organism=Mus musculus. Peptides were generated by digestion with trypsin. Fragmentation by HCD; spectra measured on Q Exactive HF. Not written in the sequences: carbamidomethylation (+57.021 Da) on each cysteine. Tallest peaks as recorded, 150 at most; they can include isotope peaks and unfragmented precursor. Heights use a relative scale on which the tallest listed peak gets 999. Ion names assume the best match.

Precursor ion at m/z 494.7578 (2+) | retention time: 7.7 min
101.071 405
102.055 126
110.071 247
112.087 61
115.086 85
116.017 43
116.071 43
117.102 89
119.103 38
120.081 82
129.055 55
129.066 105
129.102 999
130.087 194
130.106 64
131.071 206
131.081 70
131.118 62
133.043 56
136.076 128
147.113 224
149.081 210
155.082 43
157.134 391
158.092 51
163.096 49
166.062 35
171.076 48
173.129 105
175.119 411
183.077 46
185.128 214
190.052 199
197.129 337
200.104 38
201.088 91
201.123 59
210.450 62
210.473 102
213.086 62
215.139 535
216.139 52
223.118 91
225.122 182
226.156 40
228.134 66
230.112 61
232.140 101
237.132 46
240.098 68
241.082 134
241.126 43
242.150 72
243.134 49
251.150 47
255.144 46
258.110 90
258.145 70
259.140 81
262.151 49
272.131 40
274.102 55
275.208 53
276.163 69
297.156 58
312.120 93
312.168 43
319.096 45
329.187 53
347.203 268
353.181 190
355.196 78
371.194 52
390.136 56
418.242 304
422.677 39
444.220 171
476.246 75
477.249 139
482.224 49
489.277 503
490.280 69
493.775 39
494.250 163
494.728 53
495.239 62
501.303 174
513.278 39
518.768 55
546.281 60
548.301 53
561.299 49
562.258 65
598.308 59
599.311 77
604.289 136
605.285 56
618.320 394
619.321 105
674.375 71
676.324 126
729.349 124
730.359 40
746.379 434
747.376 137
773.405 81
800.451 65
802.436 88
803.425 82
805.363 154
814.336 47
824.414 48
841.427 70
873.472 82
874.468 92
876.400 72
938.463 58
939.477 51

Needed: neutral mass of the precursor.
From (m/z − 1.00728) × 2 we get 987.501 Da.

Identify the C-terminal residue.
Arginine (R)

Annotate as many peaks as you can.
| m/z | ion |
|---|---|
| 175.119 | y(1) |
| 276.163 | y(2) |
| 347.203 | y(3) |
| 418.242 | y(4) |
| 489.277 | y(5) |
| 618.320 | y(6) |
| 746.379 | y(7) |
| 243.134 | b(2) |
| 371.194 | b(3) |
| 158.092 | y(1)-NH3 |
| 259.140 | y(2)-NH3 |
| 729.349 | y(7)-NH3 |
| 225.122 | b(2)-H2O |
| 353.181 | b(3)-H2O |
| 482.224 | b(4)-H2O |
| 102.055 | a(1) |
| 215.139 | a(2) |
| 101.071 | immonium Q |
| 112.087 | immonium R-NH3 |
| 490.280 | y(5) isotope |
| 619.321 | y(6) isotope |
| 730.359 | y(7)-NH3 isotope |
| 747.376 | y(7) isotope |

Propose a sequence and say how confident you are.
EIQEAAATR (high, 99%)

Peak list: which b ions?
b2 and b3.